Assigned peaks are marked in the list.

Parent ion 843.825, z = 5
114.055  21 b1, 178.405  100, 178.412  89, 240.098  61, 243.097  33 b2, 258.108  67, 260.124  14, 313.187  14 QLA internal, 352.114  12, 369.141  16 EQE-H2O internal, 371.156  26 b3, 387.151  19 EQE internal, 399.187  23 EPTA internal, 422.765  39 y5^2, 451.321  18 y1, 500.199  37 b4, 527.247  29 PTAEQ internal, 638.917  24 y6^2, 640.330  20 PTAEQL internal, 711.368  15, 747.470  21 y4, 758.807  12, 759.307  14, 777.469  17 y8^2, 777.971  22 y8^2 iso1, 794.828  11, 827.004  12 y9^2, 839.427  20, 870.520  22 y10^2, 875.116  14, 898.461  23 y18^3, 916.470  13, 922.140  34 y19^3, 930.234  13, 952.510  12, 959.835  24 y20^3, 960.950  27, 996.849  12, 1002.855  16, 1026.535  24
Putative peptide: [+42.0106]-AEQEPTAEQLAQIAAENEEDEHSVNYK[+304.2071]PPAQK[+304.2071] [very likely, 90%]
Modifications: acetylation on the N-terminus, a TMTpro tag on K27 and a TMTpro tag on K32
Elemental formula: C169[13C]14H286N44[15N]4O65
Calculated mass: 4214.0901 Da
Bond coverage: 14 of 31
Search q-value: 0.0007
Taxon: Homo sapiens
Precursor neutral mass: 4214.089 Da

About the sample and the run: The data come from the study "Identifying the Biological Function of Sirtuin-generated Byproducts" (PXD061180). Organism of origin: Homo sapiens. Protease used: trypsin. For these measurements the instrument was Orbitrap Fusion Lumos and fragmentation was done by HCD.